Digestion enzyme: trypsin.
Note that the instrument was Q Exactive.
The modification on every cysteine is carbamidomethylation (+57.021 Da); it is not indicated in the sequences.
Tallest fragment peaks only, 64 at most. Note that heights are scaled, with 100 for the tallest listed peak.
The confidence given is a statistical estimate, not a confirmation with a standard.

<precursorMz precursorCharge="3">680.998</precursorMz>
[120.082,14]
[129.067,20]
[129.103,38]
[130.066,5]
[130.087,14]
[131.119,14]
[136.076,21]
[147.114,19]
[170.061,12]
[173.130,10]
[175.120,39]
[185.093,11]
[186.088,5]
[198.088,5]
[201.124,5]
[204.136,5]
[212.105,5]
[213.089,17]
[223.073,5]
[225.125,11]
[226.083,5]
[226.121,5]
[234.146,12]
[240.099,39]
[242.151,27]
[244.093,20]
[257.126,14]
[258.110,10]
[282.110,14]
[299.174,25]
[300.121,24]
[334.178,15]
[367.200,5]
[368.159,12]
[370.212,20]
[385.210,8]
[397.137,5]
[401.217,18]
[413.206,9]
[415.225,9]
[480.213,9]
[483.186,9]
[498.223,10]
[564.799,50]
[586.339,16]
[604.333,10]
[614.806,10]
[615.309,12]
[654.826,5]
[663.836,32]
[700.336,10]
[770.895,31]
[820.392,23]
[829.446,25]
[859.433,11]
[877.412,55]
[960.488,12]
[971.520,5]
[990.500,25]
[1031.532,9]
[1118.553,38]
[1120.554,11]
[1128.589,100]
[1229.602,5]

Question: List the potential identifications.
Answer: EQQDPDSLPATCLGKPER
Confidence: very strong

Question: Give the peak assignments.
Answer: {"175.120": "y1", "240.099": "b2-H2O", "258.110": "b2", "282.110": "int. PDS-H2O", "300.121": "int. PDS", "368.159": "b3-H2O", "401.217": "y3", "413.206": "int. PDSL", "483.186": "b4-H2O", "564.799": "y10(2+)", "586.339": "y5", "770.895": "y14(2+)", "960.488": "y8", "1031.532": "y9", "1128.589": "y10"}

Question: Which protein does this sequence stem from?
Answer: Proteasome activator subunit 4 (PA200, F4JC97), residues 350 to 367; it is shared, with other genes numbering 1.

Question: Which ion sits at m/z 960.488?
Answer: The identity of the m/z 960.488 peak is y8: the last 8 residues (TCLGKPER), charge 1+.

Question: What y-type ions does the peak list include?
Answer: y1, y3, y5, y8, y9, y10 and y14.

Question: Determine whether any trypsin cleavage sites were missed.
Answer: Zero missed sites.